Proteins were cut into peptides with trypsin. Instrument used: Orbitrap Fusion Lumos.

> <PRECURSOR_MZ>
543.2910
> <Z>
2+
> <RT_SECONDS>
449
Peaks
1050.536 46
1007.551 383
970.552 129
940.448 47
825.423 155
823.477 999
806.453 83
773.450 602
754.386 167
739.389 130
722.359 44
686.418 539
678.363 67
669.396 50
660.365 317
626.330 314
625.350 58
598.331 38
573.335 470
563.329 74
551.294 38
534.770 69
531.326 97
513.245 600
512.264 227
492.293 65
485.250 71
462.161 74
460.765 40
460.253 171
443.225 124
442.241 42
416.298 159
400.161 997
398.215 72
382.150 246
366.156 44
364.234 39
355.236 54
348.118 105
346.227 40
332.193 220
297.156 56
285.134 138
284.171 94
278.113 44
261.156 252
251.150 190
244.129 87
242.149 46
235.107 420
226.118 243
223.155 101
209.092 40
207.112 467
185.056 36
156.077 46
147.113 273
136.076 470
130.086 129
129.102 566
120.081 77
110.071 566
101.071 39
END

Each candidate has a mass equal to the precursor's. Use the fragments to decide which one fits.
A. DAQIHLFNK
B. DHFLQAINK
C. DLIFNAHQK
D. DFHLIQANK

D, which is DFHLIQANK. Looking at matched b and y ions, we get 5 for A, 8 for B, 2 for C and 13 for D.

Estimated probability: 0.99
Interpreted peaks: y7 (823.477), b3 (400.161), b4 (513.245), y1-H2O (129.102), H immonium (110.071), y6 (686.418), y5 (573.335), a2 (235.107), b5 (626.330), y1 (147.113), y2 (261.156), b3-H2O (382.150), y3 (332.193), int(HL) (251.150), y4 (460.253), b6 (754.386), b7 (825.423), int(FH) (285.134), y1-NH3 (130.086), y8 (970.552), y4-NH3 (443.225), int(HL-CO) (223.155), y2-NH3 (244.129), y7-NH3 (806.453), F immonium (120.081), int(FHL) (398.215), a4 (485.250), int(HLIQ) (492.293), int(LIQ) (355.236), y6-NH3 (669.396), int(IQ) (242.149), y4-H2O (442.241), Q immonium (101.071), int(HLI) (364.234), a5 (598.331)